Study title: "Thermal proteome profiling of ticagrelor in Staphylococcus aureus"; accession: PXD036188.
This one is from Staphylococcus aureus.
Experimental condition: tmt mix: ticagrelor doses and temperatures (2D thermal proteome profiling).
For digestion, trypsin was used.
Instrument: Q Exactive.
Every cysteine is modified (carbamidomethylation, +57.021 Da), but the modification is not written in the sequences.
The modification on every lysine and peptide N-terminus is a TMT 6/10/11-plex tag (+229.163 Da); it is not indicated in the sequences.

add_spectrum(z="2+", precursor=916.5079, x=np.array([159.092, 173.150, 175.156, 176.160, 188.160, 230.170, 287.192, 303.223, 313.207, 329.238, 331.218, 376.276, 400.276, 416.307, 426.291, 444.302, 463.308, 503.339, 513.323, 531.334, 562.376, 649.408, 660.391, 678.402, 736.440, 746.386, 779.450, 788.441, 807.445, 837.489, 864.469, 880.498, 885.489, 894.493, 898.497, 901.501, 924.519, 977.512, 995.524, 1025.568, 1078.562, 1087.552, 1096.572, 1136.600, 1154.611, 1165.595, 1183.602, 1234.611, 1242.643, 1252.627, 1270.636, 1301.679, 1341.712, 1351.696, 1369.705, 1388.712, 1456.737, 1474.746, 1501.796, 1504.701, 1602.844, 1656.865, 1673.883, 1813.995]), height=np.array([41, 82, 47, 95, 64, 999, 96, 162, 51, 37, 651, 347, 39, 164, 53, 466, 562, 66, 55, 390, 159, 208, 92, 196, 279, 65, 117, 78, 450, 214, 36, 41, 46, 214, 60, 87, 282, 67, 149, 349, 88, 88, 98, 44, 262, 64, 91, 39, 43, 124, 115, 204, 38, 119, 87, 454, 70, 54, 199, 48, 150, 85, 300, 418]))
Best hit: TISFETSTSSVSK (confidence 0.99)
Modified residues: only the fixed ones
Calculated monoisotopic mass: 1830.9981 Da
Matched intensity: 78%
From protein: Aspartate carbamoyltransferase catalytic subunit (pyrB, P65617)
Position in protein: 66-78
Taxon: Staphylococcus aureus
Observed mass: 1831.001 Da
Order not shown by the fragments: none
Annotation: 230.170 -> intact tag, 331.218 -> b1, 463.308 -> y2, 444.302 -> b2, 1388.712 -> y11, 807.445 -> b5, 531.334 -> b3, 1025.568 -> y8, 376.276 -> y1, 924.519 -> y7, 736.440 -> y5, 1154.611 -> y9, 837.489 -> y6, 649.408 -> y4, 1301.679 -> y10, 1501.796 -> y12, 678.402 -> b4, 416.307 -> a2, 303.223 -> a1, 562.376 -> y3, 995.524 -> b7, 1252.627 -> b10-H2O, 1351.696 -> b11-H2O, 779.450 -> a5, 1270.636 -> b10, 1096.572 -> b8, 660.391 -> b4-H2O, 1183.602 -> b9, 1078.562 -> b8-H2O, 1369.705 -> b11, 1456.737 -> b12, 977.512 -> b7-H2O, 503.339 -> a3, 1165.595 -> b9-H2O, 513.323 -> b3-H2O, 426.291 -> b2-H2O, 1136.600 -> y9-H2O, 1242.643 -> a10, 1341.712 -> a11